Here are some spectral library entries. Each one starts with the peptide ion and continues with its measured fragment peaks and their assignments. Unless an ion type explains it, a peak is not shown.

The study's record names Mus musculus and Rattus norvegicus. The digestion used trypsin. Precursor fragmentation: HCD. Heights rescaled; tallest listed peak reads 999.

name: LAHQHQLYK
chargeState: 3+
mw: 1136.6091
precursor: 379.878
mass_to_charge: [129.1030, 110.0720, 147.1134, 136.0764, 130.0869, 310.1776, 477.2519, 157.1347, 358.1875, 101.0719, 715.3678, 534.2969, 512.7675, 688.3807, 816.4352, 337.1662, 185.1304, 318.5048, 531.2454, 799.4182, 423.2648, 322.1898]
rel: [999, 901, 646, 644, 547, 384, 331, 312, 235, 210, 205, 182, 157, 149, 146, 134, 123, 115, 105, 104, 98, 89]
label: ["y1-H2O", "imm(H)", "y1", "imm(Y)", "y1-NH3", "y2", "y7++", "a2", "b6++", "imm(Q)", "b6", "y4-NH3", "y8++", "y5", "y6", "internal AHQ", "b2", "y7+++", "internal HQHQ", "y6-NH3", "y3", "b3"]
Certainty: very strong, 99%

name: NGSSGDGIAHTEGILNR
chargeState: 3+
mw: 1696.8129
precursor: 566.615
mass_to_charge: [802.4441, 939.5053, 110.0719, 1010.5466, 172.0719, 676.8551, 175.1201, 701.3989, 590.8278, 470.2565, 461.2539, 720.3671, 572.3505, 144.0772, 402.2472, 505.7713, 792.3874, 581.8216, 763.8819, 496.7712, 242.0775, 209.1052, 158.0930, 289.1632, 648.3425]
rel: [999, 763, 692, 649, 642, 628, 626, 556, 550, 456, 435, 416, 390, 298, 291, 279, 198, 185, 181, 177, 158, 155, 155, 133, 129]
label: ["y7", "y8", "imm(H)", "y9", "b2", "y13++", "y1", "y6", "y11++", "y8++", "y8-H2O++", "y14++", "y5", "a2", "y3", "y9++", "y16++", "y11-H2O++", "y15++", "y9-H2O++", "b3-NH3", "internal AH", "y1-NH3", "y2", "y12++"]
Certainty: very strong, 99%

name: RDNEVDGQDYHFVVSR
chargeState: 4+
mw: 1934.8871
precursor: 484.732
mass_to_charge: [515.2224, 487.2274, 607.3591, 386.1800, 744.4164, 175.1201, 110.0721, 120.0816, 460.2904, 662.3141, 661.8126, 102.0559, 372.7101, 604.2960, 361.2208, 136.0762, 907.4820, 262.1520, 1022.5059, 567.2772, 101.0716, 272.1354, 454.2420, 652.8062, 358.1832, 614.2911, 215.1028, 186.0889]
rel: [999, 422, 410, 323, 260, 236, 222, 196, 191, 165, 163, 148, 125, 125, 123, 109, 107, 100, 93, 79, 71, 71, 69, 68, 56, 53, 52, 50]
label: ["b4", "a4", "y5", "b3", "y6", "y1", "imm(H)", "imm(F)", "y4", "y11++ M+1", "y11++", "imm(E)", "y6++", "y10++", "y3", "imm(Y)", "y7", "y2", "y8", "y9-NH3++", "imm(Q)", "b2", "y7++", "y11-H2O++", "a3", "b5", "internal VD", "internal GQ"]
Certainty: very strong, 99%

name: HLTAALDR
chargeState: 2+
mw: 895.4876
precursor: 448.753
mass_to_charge: [110.0720, 646.3545, 175.1197, 223.1563, 251.1508, 759.4389, 628.3427, 545.3043, 273.1201, 158.0920, 244.1310, 173.0934, 439.7481, 112.0877, 155.0820, 386.2070]
rel: [999, 908, 710, 654, 524, 386, 194, 149, 102, 93, 70, 56, 54, 53, 51, 43]
label: ["imm(H)", "y6", "y1", "a2", "b2", "y7", "y6-H2O", "y5", "y2-NH3", "y1-NH3", "internal TAA", "internal TA", "precursor-H2O++", "imm(R-NH3)", "internal TA-H2O", "y3-NH3"]
Certainty: very strong, 99%

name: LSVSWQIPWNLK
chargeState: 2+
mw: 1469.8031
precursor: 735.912
mass_to_charge: [657.3744, 770.4609, 398.1838, 201.1241, 159.0919, 173.1291, 1171.6196, 129.1031, 282.1824, 511.2681, 374.2397, 402.1772, 881.4956, 898.5228, 187.1084, 147.1127, 315.1463, 101.0717, 284.1403, 1084.6007, 130.0870, 183.1139, 560.3183, 640.3493, 242.1508, 228.1357, 200.1404, 159.1134, 369.2146, 357.2170, 260.1990, 683.3486, 515.2615]
rel: [999, 218, 195, 195, 181, 150, 149, 143, 143, 137, 128, 114, 109, 109, 101, 95, 90, 88, 84, 82, 81, 77, 65, 61, 52, 52, 50, 49, 48, 45, 44, 42, 40]
label: ["y5", "y6", "internal PWN", "b2", "imm(W)", "a2", "y9", "y1-H2O", "b3-H2O", "internal IPWN", "y3", "internal SWQ", "y7-NH3", "y7", "internal SV", "y1", "internal WQ", "imm(Q)", "internal PW", "y8", "y1-NH3", "b2-H2O", "y4", "y5-NH3", "internal QI", "internal NL", "internal NL-CO", "internal SV-CO", "b4-H2O", "y3-NH3", "y2", "b6-H2O", "internal SWQI"]
Certainty: very strong, 99%